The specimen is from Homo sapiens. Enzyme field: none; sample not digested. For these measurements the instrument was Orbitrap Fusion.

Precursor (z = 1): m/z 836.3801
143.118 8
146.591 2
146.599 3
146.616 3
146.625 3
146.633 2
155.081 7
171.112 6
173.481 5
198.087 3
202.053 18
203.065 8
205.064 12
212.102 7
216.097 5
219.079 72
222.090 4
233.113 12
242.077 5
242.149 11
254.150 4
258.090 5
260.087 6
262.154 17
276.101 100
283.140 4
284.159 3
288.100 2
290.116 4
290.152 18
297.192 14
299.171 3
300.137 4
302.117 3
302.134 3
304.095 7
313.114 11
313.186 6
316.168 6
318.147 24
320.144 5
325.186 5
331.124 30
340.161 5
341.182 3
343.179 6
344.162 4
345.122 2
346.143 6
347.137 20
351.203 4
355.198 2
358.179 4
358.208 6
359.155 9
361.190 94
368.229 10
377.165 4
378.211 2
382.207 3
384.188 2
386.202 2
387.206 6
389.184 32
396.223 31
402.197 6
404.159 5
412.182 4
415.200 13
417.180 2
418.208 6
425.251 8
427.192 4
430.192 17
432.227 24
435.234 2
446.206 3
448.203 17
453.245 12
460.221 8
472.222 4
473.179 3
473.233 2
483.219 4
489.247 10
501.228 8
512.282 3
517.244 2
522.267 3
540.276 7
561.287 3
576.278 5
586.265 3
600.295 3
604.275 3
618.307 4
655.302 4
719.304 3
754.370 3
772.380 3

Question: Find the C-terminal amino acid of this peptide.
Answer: V, valine.

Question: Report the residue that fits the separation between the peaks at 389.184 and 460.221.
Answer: The residue matching the gap of 71.037 is alanine (A), residue mass 71.037.

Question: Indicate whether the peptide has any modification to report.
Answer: Yes, the following: oxidation on M2.

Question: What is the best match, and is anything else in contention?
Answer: AM[+15.9949]GIAGSDV 99%

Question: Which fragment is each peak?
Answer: b3 (276.101); a4 (361.190); b2 (219.079); b4 (389.184); b5-CH4SO (396.223); AGSD internal (331.124); M[+15.9949]GI internal (318.147); a5 (432.227); y5-H2O (430.192); y5 (448.203); b6-CH4SO (453.245); y2 (233.113); GIA internal (242.149); a6 (489.247); y4-H2O (359.155); b5 (460.221); b7-CH4SO (540.276); b2-CH4SO (155.081); b3-CH4SO (212.102); GSD internal (260.087); b4-CH4SO (325.186); AGS internal (216.097); y3 (320.144); GSD-H2O internal (242.077); a7 (576.278); y4 (377.165); y7 (618.307); b8-CH4SO (655.302); b8 (719.304); GIAG internal (299.171); b7-H2O (586.265); y7-H2O (600.295); y6 (561.287); y3-H2O (302.134); b7 (604.275); p-CH4SO (772.380); AGS-H2O internal (198.087); b6 (517.244)

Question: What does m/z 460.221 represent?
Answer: m/z 460.221 is b5: the first 5 residues (AMGIA), charge 1+.

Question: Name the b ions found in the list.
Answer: b2, b3, b4, b5, b6, b7 and b8.

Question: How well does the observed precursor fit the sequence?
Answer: The calculated m/z equals 836.3818; accordingly, the error equals -2.1 ppm.

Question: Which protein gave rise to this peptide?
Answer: Sodium/potassium-transporting ATPase subunit alpha-1 (ATP1A1, P05023), residues 733 to 741; it is shared, with other genes numbering 1.